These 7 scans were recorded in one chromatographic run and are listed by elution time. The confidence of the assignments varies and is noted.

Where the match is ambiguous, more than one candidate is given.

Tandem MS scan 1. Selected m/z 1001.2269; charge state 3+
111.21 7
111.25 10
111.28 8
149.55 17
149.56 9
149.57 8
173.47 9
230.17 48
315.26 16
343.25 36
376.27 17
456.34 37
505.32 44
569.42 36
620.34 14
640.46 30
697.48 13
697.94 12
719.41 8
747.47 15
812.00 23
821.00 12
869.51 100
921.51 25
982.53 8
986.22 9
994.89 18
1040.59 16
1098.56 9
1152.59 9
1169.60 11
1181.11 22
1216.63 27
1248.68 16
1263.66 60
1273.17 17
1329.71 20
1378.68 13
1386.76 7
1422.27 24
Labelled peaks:
m/z 230.17: tag ion
m/z 315.26: a1
m/z 343.25: b1
m/z 376.27: y1
m/z 456.34: b2
m/z 505.32: y2
m/z 569.42: b3
m/z 620.34: y3
m/z 640.46: b4
m/z 697.48: b5
m/z 697.94: b9²⁺
m/z 719.41: y4
m/z 747.47: b10²⁺
m/z 812.00: b11²⁺
m/z 869.51: b12²⁺
m/z 921.51: y6
m/z 982.53: y14²⁺
m/z 994.89: parent-H2O³⁺
m/z 1040.59: b16²⁺
m/z 1152.59: y17²⁺
m/z 1181.11: y18²⁺
m/z 1216.63: y19²⁺
m/z 1248.68: b20²⁺
m/z 1263.66: y10
m/z 1273.17: y20²⁺
m/z 1329.71: y21²⁺
m/z 1378.68: y11
Hits: {"[TMT6plex]-ILIAGPNEK[TMT6plex]VEN[Deamidated]GGLDTTVDEK[TMT6plex] at M+1": 0.90}
Modifications: a TMT 6/10/11-plex tag on the N-terminus, a TMT 6/10/11-plex tag on K9, deamidation on N12 and a TMT 6/10/11-plex tag on K22
Intensity explained: 83%
Order not fixed by the main ion series: P6-E8, G13-D16

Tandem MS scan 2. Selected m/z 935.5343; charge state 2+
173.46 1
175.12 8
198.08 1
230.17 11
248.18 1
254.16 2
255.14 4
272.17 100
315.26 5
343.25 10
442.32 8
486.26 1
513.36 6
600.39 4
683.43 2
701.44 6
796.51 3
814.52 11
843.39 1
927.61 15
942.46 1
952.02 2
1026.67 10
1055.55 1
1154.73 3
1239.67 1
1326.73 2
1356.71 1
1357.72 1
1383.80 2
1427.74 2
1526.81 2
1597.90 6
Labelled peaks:
m/z 175.12: y1
m/z 230.17: tag ion
m/z 254.16: y2-H2O
m/z 255.14: y2-NH3
m/z 272.17: y2
m/z 315.26: a1
m/z 343.25: b1
m/z 442.32: b2
m/z 486.26: y4
m/z 513.36: b3
m/z 600.39: b4
m/z 683.43: b5-H2O
m/z 701.44: b5
m/z 796.51: b6-H2O
m/z 814.52: b6
m/z 843.39: y8
m/z 927.61: b7
m/z 942.46: y9
m/z 1026.67: b8
m/z 1055.55: y10
m/z 1154.73: b9
m/z 1356.71: y13
m/z 1357.72: y13 iso1
m/z 1383.80: b12
m/z 1427.74: y14
m/z 1526.81: y15
m/z 1597.90: b14
Hits: {"[TMT6plex]-IVASTLLVQGGDVDPR at M+1": 0.99}
Modifications: a TMT 6/10/11-plex tag on the N-terminus
Intensity explained: 96%
Order not fixed by the main ion series: G10-D12, V13-D14

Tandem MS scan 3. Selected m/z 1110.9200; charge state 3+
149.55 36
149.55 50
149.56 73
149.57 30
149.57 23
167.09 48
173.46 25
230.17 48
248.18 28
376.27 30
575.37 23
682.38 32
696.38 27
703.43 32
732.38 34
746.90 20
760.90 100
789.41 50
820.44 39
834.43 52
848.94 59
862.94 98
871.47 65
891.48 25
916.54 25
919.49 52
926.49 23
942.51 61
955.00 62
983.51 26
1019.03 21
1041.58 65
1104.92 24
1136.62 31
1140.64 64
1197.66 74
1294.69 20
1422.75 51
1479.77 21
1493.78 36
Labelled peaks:
m/z 230.17: tag ion
m/z 376.27: y1
m/z 575.37: y3
m/z 696.38: b12²⁺
m/z 703.43: y4
m/z 760.90: b13²⁺
m/z 789.41: b14²⁺
m/z 862.94: b15²⁺
m/z 871.47: b7
m/z 916.54: y6
m/z 919.49: b16²⁺
m/z 942.51: b8
m/z 955.00: b17²⁺
m/z 983.51: b18²⁺
m/z 1019.03: b19²⁺
m/z 1041.58: b9
m/z 1104.92: parent-H2O³⁺
m/z 1136.62: y8
m/z 1140.64: b10
m/z 1197.66: b11
m/z 1294.69: y10
m/z 1422.75: y12
m/z 1493.78: y13
Hits: {"[TMT6plex]-GPTASLDAVVGH[Carbamidomethyl]EGFLAGASAGYNVQQAK[TMT6plex]": 0.70, "another sequence or form": 0.30}

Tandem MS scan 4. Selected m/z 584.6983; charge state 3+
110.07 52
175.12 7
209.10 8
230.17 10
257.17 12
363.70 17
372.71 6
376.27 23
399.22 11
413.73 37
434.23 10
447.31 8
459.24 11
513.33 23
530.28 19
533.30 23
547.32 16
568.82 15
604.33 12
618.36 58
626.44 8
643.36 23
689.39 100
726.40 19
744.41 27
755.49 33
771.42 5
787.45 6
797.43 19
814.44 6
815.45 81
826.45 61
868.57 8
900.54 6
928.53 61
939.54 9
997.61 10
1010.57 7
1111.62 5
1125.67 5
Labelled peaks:
m/z 110.07: imm(H)
m/z 230.17: tag ion
m/z 257.17: y2²⁺
m/z 376.27: y1
m/z 513.33: y2
m/z 626.44: b4
m/z 755.49: b5
m/z 868.57: b6
m/z 997.61: b7
m/z 1125.67: b8
Hits: {"[TMT6plex]-LVALEIEQLHK[TMT6plex] at M+1": 0.99}
Modifications: a TMT 6/10/11-plex tag on the N-terminus and a TMT 6/10/11-plex tag on K11
Intensity explained: 21%
Order not fixed by the main ion series: L1-L4

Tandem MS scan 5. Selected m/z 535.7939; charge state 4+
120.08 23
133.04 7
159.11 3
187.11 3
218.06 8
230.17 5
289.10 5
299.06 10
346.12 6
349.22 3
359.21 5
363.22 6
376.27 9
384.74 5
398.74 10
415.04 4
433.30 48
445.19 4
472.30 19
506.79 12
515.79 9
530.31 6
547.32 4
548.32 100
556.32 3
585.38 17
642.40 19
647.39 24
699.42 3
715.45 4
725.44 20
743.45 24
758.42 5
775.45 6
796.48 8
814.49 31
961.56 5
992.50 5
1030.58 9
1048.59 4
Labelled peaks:
m/z 120.08: imm(F)
m/z 133.04: imm(C(cam))
m/z 159.11: int. SV-CO
m/z 187.11: int. SV
m/z 218.06: int. GC[Carbamidomethyl]
m/z 230.17: tag ion
m/z 289.10: int. C[Carbamidomethyl]Q
m/z 346.12: int. GC[Carbamidomethyl]Q
m/z 359.21: b1
m/z 376.27: y1
m/z 433.30: y2
m/z 445.19: int. VGC[Carbamidomethyl]Q
m/z 472.30: b2
m/z 530.31: y3-H2O
m/z 548.32: y3
m/z 585.38: b3
m/z 642.40: b4
m/z 647.39: y4
m/z 715.45: a5
m/z 725.44: b5-H2O
m/z 743.45: b5
m/z 758.42: y5-NH3
m/z 775.45: y5
m/z 796.48: b6-H2O
m/z 814.49: b6
m/z 961.56: b7
m/z 992.50: y7
m/z 1030.58: b8-H2O
m/z 1048.59: b8
Hits: {"[TMT6plex]-EILGTAFSVGC[Carbamidomethyl]QVDGK[TMT6plex] at M+1": 0.99}
Modifications: a TMT 6/10/11-plex tag on the N-terminus, carbamidomethylation on C11 and a TMT 6/10/11-plex tag on K16
Intensity explained: 86%
Order not fixed by the main ion series: G10-C11

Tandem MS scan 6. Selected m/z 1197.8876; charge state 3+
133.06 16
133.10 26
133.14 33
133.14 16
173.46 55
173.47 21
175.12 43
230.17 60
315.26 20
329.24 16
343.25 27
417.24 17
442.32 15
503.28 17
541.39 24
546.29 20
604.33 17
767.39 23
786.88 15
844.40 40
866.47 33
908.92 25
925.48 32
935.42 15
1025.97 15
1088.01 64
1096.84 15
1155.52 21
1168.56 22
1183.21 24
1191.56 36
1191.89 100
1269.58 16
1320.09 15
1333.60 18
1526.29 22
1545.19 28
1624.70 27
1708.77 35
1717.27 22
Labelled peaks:
m/z 175.12: y1
m/z 230.17: tag ion
m/z 315.26: a1
m/z 343.25: b1
m/z 417.24: y3
m/z 503.28: b2
m/z 546.29: y4
m/z 604.33: b3
m/z 767.39: b4
m/z 786.88: b11²⁺
m/z 844.40: b12²⁺
m/z 866.47: b5
m/z 908.92: b13²⁺
m/z 925.48: y7
m/z 1025.97: b15²⁺
m/z 1088.01: y17²⁺
m/z 1155.52: b17²⁺
m/z 1168.56: y9
m/z 1191.56: parent-H2O³⁺
m/z 1191.89: parent-NH3³⁺
m/z 1333.60: b20²⁺
m/z 1624.70: y26²⁺
m/z 1708.77: b26²⁺
Hits: {"[TMT6plex]-LC[Carbamidomethyl]TYVSGQYDRDESFMQLNEHLEELER at M+1": 0.70, "[TMT6plex]-LC[Carbamidomethyl]TYVSGQYDRDESFMQLN[Deamidated]EHLEELER": 0.10, "[TMT6plex]-LC[Carbamidomethyl]TYVSGQYDRDESFMQ[Deamidated]LNEHLEELER": 0.05}
The extra dalton could be deamidation or an isotope peak.

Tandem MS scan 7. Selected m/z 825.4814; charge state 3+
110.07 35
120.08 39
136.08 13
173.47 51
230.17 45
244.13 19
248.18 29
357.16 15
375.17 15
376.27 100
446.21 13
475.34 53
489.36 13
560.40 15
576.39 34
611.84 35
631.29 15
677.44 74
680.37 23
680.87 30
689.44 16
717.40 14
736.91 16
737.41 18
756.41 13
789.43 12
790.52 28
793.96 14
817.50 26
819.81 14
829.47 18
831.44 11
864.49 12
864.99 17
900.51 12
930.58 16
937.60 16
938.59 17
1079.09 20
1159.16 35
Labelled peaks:
m/z 230.17: tag ion
m/z 376.27: y1
m/z 475.34: y2
m/z 819.81: parent-NH3³⁺
m/z 900.51: b12²⁺
Hits: {"[TMT6plex]-NSVLEAEVEK[TMT6plex]LEAQ[Deamidated]VK[TMT6plex]": 0.25, "[TMT6plex]-K[TMT6plex]ASDPDVVAMAQNLSLK[TMT6plex]": 0.10, "[TMT6plex]-NSVLEAEVEK[TMT6plex]LEAQVK[TMT6plex] at M+1": 0.05, "[TMT6plex]-N[Deamidated]SVLEAEVEK[TMT6plex]LEAQVK[TMT6plex]": 0.05, "another sequence or form": 0.55}

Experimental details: Species sampled: Thermochaetoides thermophila. Recorded for this sample: strain: CGMCC 3.17990; material: mycelium; medium: CCM medium; time: 3 days growth; temperature: 30, 50 and 55 °C mixed in one TMT set; fraction: 9. Proteins were subjected to digestion with trypsin. Spectra from Q Exactive Plus, fragmentation method HCD.